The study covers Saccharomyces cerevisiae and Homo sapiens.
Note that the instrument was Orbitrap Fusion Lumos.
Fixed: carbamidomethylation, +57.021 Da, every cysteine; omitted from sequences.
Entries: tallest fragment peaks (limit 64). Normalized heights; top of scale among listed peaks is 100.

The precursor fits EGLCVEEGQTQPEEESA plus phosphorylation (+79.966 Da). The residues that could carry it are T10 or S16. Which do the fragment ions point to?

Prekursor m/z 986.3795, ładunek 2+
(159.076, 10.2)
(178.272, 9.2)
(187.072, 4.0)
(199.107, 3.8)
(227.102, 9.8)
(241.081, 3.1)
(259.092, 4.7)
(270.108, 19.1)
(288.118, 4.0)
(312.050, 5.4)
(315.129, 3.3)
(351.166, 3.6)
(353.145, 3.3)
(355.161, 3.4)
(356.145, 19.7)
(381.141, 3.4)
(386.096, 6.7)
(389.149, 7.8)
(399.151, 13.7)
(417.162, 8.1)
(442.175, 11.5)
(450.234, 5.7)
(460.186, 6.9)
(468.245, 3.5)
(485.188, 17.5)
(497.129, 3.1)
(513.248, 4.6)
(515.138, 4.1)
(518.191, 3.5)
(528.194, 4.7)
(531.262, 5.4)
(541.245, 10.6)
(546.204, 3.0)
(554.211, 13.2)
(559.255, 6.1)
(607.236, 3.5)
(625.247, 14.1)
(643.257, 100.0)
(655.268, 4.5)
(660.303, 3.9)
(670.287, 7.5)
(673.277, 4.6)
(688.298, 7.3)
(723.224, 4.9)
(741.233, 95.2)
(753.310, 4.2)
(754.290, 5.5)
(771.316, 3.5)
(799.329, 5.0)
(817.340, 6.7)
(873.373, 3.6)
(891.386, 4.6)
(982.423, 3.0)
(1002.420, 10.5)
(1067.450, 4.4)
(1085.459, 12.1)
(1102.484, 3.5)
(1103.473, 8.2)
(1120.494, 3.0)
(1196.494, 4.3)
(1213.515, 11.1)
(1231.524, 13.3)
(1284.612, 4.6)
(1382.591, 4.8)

The location is S16: EGLCVEEGQTQPEEES[Phospho]A. Putting the modification on S16 matches y6 at 741.233, b10 at 1103.473 and b11 at 1231.524; putting it on T10 does not.

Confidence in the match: 99%
Explained peaks:
a2 159.076
b2 187.072
int. PE-CO 199.107
int. PE 227.102
int. EE-H2O 241.081
int. EE 259.092
y3-H3PO4 288.118
int. EGQ 315.129
int. QPE 355.161
int. PEE 356.145
y3 386.096
int. CVE 389.149
y4-H3PO4 417.162
b4-H2O 442.175
b4 460.186
int. PEEE 485.188
y4-H2O 497.129
y4 515.138
int. CVEE 518.191
a5 531.262
b5-H2O 541.245
y5-H3PO4 546.204
b5 559.255
y6-H3PO4 643.257
a6 660.303
b6-H2O 670.287
b6 688.298
y6-H2O 723.224
y6 741.233
y7-H3PO4 771.316
b7-H2O 799.329
b7 817.340
b9 1002.420
b10-H2O 1085.459
b10 1103.473
b11-H2O 1213.515
b11 1231.524